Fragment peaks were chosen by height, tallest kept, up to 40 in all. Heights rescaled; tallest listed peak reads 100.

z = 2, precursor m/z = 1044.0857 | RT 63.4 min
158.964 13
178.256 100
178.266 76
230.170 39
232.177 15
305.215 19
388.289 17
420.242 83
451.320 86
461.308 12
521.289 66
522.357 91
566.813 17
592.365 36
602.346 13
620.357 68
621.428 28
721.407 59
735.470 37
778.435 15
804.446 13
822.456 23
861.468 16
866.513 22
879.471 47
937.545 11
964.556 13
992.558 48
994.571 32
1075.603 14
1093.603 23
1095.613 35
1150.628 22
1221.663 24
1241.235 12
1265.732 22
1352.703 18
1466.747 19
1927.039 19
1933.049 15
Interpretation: (+304.21)-DTVTTGLTGAMNVAK(+304.21)
Conf.: 99%
Calculated monoisotopic mass: 2086.1589 Da; Share of listed intensity explained: 73%; Bond coverage: 14 of 14; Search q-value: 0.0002; Protein match: Perilipin-4 (Plin4, O88492); Order taken from the database: none
Peaks accounted for:
  305.215 whole tag
  420.242 b1
  451.320 y1
  521.289 b2
  522.357 y2
  592.365 a3
  602.346 b3-H2O
  620.357 b3
  621.428 y3
  721.407 b4
  735.470 y4
  804.446 b5-H2O
  822.456 b5
  861.468 b6-H2O
  866.513 y5
  879.471 b6
  937.545 y6
  992.558 b7
  994.571 y7
  1075.603 b8-H2O
  1093.603 b8
  1095.613 y8
  1150.628 b9
  1221.663 b10
  1265.732 y10
  1352.703 b11
  1466.747 b12

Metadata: The material is from Mus musculus. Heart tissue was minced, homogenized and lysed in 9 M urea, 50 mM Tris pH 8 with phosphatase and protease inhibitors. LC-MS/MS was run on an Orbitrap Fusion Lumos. For digestion, trypsin was used. MS instrument: Orbitrap Fusion Lumos | fragmentation: HCD.